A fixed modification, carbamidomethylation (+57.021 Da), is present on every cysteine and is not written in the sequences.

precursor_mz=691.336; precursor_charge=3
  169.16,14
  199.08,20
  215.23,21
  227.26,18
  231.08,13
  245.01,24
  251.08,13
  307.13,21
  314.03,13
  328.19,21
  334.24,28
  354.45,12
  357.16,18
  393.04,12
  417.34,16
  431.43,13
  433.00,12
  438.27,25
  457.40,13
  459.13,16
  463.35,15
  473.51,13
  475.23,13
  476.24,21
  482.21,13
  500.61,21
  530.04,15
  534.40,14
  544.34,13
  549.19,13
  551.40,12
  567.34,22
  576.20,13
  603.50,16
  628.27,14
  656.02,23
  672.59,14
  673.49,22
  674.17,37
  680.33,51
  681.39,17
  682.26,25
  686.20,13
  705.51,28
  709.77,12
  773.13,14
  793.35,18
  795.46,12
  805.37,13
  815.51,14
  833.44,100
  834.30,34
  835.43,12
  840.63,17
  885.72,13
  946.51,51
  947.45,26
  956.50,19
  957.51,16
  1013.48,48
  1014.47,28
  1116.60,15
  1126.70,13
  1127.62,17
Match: PVFDGGMEIIGYIIEMCK
ID confidence: confident
Other candidates: nothing close
Formula: C93H146N20O27S3 | Calculated mass: 2070.9828 Da | Intensity explained: 40% | Bond coverage: 9 of 17 | Source protein: Titin (TTN, Q8WZ42) | Residues: 29204-29221 | Protein's organism: Homo sapiens | Order not fixed by the main ion series: P1-E8, C17-K18
Assigned peaks:
  169.16,14 a2
  199.08,20 none
  215.23,21 none
  227.26,18 none
  231.08,13 none
  245.01,24 none
  251.08,13 none
  307.13,21 y2
  314.03,13 none
  328.19,21 none
  334.24,28 none
  354.45,12 none
  357.16,18 none
  393.04,12 none
  417.34,16 none
  431.43,13 none
  433.00,12 none
  438.27,25 y3
  457.40,13 none
  459.13,16 none
  463.35,15 none
  473.51,13 none
  475.23,13 none
  476.24,21 none
  482.21,13 none
  500.61,21 none
  530.04,15 none
  534.40,14 none
  544.34,13 none
  549.19,13 none
  551.40,12 none
  567.34,22 y4
  576.20,13 none
  603.50,16 none
  628.27,14 none
  656.02,23 none
  672.59,14 none
  673.49,22 none
  674.17,37 none
  680.33,51 y5
  681.39,17 y5 13C
  682.26,25 none
  686.20,13 none
  705.51,28 none
  709.77,12 none
  773.13,14 none
  793.35,18 y6
  795.46,12 none
  805.37,13 a8
  815.51,14 none
  833.44,100 b8
  834.30,34 b8 13C
  835.43,12 none
  840.63,17 none
  885.72,13 none
  946.51,51 b9
  947.45,26 b9 13C
  956.50,19 y7
  957.51,16 none
  1013.48,48 y8
  1014.47,28 y8 13C
  1116.60,15 b11
  1126.70,13 y9
  1127.62,17 none

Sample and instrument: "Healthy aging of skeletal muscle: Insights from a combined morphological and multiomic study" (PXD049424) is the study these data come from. The sample originates from Homo sapiens. Conditions of this sample: material: skeletal muscle biopsy; clinical group: healthy (no neuromuscular disorder); extract: whole tissue protein lysate, tryptic digest. The digest was prepared with trypsin. The instrument was Orbitrap Fusion Lumos, and the fragmentation method was HCD. Low-resolution MS/MS; allow 0.5 m/z on fragment masses.